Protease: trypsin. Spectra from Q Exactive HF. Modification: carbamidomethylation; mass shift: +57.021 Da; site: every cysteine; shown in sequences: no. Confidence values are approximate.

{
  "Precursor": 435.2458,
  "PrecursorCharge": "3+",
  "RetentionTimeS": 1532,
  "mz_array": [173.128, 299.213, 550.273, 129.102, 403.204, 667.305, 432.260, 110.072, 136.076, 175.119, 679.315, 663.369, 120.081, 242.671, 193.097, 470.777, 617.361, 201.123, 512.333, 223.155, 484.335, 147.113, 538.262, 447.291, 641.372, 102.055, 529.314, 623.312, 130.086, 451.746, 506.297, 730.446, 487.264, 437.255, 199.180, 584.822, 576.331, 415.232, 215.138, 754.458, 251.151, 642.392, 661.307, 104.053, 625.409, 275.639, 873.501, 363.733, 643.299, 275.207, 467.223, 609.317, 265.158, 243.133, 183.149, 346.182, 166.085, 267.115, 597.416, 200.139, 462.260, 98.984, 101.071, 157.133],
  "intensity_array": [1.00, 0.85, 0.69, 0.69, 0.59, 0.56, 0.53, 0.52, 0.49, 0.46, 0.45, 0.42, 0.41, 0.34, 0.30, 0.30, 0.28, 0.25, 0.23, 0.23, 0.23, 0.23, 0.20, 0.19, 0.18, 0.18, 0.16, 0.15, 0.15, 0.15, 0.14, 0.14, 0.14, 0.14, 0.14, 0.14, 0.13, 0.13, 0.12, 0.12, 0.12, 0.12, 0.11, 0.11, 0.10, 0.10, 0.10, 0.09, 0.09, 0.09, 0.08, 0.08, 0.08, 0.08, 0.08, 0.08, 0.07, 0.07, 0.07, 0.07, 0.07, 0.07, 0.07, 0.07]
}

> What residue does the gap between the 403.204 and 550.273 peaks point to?
They sit 147.069 apart, and that matches phenylalanine (F) (residue mass 147.068).

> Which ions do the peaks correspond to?
175.119,y1+ +R
346.182,y3+ +GN
403.204,y4+ +G
550.273,y5+ +F
275.639,y5++
679.315,y6+ +E
512.333,b5+
625.409,b6+ +I
754.458,b7+ +E
661.307,y6-H2O+
470.777,b9-H2O++
484.335,a5+
597.416,a6+
102.055,imm. E
120.081,imm. F

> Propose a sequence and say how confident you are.
RKGGIIEFGGNR
Confidence in the match: 0.99
Close rivals: none close
Further peaks fit a co-eluting peptide: KFGVPLSETAKK (3+), giving y1+ 147.113, y2+ 275.207, b4+ 432.260, y4+ 447.291, b5+ 529.314, y5+ 576.331, b6+ 642.392, y6+ 663.369, y8+ 873.501